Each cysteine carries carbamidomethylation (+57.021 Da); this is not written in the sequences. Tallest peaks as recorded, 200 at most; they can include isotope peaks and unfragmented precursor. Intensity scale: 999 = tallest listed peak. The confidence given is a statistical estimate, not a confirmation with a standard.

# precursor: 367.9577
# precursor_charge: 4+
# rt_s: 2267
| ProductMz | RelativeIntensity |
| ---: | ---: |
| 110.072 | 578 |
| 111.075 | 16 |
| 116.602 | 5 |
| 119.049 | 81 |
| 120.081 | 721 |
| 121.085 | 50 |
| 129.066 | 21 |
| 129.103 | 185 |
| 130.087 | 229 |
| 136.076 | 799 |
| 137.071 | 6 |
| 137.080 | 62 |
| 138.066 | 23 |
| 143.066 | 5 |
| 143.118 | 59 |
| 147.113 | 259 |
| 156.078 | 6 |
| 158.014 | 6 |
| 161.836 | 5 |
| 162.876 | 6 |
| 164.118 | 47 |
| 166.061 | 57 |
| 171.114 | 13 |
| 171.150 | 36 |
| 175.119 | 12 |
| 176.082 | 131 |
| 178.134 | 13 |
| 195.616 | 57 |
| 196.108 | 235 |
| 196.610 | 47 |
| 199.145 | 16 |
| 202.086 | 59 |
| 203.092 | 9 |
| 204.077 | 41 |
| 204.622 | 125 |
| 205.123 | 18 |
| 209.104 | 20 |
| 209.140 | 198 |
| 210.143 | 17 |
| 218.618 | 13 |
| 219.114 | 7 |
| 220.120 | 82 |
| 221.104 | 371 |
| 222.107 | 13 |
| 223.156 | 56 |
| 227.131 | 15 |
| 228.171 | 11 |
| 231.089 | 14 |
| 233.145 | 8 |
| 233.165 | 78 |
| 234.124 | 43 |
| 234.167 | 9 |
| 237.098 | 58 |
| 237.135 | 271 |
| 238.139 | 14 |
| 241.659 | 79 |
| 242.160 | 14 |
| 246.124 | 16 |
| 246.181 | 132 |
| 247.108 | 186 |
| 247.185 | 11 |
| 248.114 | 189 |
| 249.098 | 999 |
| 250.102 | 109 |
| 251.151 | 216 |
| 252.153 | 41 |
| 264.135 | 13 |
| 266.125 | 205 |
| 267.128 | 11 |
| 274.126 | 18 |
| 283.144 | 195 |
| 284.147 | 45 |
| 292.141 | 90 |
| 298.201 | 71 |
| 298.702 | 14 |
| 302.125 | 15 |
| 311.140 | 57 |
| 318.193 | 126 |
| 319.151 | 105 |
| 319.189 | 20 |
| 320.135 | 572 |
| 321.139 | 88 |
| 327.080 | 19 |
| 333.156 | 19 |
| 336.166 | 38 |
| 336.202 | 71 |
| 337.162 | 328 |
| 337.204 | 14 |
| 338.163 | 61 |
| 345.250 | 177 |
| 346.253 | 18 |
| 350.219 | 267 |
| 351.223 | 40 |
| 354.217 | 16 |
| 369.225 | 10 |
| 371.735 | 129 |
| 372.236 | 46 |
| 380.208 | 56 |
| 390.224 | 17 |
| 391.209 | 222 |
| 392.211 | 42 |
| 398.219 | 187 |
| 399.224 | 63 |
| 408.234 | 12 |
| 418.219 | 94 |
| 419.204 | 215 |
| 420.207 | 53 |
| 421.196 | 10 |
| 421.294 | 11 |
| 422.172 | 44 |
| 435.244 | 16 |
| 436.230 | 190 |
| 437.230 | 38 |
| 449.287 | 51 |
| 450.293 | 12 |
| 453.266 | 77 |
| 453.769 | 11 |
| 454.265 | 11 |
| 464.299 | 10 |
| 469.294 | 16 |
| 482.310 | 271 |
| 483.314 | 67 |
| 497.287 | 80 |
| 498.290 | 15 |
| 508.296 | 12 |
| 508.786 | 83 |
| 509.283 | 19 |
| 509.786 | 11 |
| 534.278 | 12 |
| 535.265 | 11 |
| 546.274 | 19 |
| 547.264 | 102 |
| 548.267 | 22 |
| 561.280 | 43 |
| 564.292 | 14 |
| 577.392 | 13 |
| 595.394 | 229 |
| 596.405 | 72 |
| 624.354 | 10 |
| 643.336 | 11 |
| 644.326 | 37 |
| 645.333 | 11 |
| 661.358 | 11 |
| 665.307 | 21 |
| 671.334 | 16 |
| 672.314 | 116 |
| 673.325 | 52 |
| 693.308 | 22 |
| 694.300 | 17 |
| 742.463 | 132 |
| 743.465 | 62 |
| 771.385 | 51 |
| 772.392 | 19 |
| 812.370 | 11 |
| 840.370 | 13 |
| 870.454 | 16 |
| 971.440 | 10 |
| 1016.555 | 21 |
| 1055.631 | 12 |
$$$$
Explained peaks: y1+ +K = 147.11; y2+ +V = 246.18; y3+ +V = 345.25; y4+ +H = 482.31; y4++ = 241.66; y5+ +L = 595.39; y5++ = 298.20; y6+ +F = 742.46; y6++ = 371.74; y7++ +Y = 453.27; b2+ +QH = 266.13; b3+ +A = 337.16; b4+ +V = 436.23; b4++ = 218.62; b5+ +Q = 564.29; y1-H2O+ = 129.10; y1-NH3+ = 130.09; y2-H2O+ = 228.17; y4-H2O+ = 464.30; y4-NH3++ = 233.15; y8-NH3+ = 1016.56; y8-NH3++ = 508.79; b2-H2O+ = 248.11; b2-NH3+ = 249.10; b3-H2O+ = 319.15; b3-NH3+ = 320.14; b4-H2O+ = 418.22; b4-NH3+ = 419.20; b5-H2O+ = 546.27; b5-NH3+ = 547.26; a4+ = 408.23; AV-CO internal = 143.12; AV internal = 171.11; VV-CO internal = 171.15; VV internal = 199.15; HA internal = 209.10; HV-CO internal = 209.14; LH-CO internal = 223.16; HV internal = 237.14; LH internal = 251.15; YF-CO internal = 283.14; YF internal = 311.14; HVV internal = 336.20; LHV internal = 350.22; FLH internal = 398.22; LHVV internal = 449.29; FLHV internal = 497.29; YFLH internal = 561.28; H immonium = 110.07; F immonium = 120.08; Y immonium = 136.08; H immonium isotope = 111.08; F immonium isotope = 121.09; Y immonium isotope = 137.08; HV-CO internal isotope = 210.14; HV internal isotope = 238.14; y4++ isotope = 242.16; y2+ isotope = 247.19; b2-NH3+ isotope = 250.10; LH internal isotope = 252.15; b2+ isotope = 267.13; YF-CO internal isotope = 284.15; y5++ isotope = 298.70; b3-NH3+ isotope = 321.14; HVV internal isotope = 337.20; b3+ isotope = 338.16; y3+ isotope = 346.25; LHV internal isotope = 351.22; y6++ isotope = 372.24; FLH internal isotope = 399.22; b4-NH3+ isotope = 420.21; b4+ isotope = 437.23; LHVV internal isotope = 450.29; y7++ isotope = 453.77; y4+ isotope = 483.31; FLHV internal isotope = 498.29; y8-NH3++ isotope = 509.28; y8-NH3++ 2nd isotope = 509.79; b5-NH3+ isotope = 548.27; y6+ isotope = 743.47
Candidate peptides:
1. QHAVQYFLHVVK: 0.99
PTMs: none
Chemical formula: C70H105N19O16
Explained intensity: 75%
Bond coverage: 10 of 11
Organism: Homo sapiens
Precursor neutral mass: 1467.802 Da

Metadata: The sample comes from Homo sapiens. Fragmentation was done with HCD.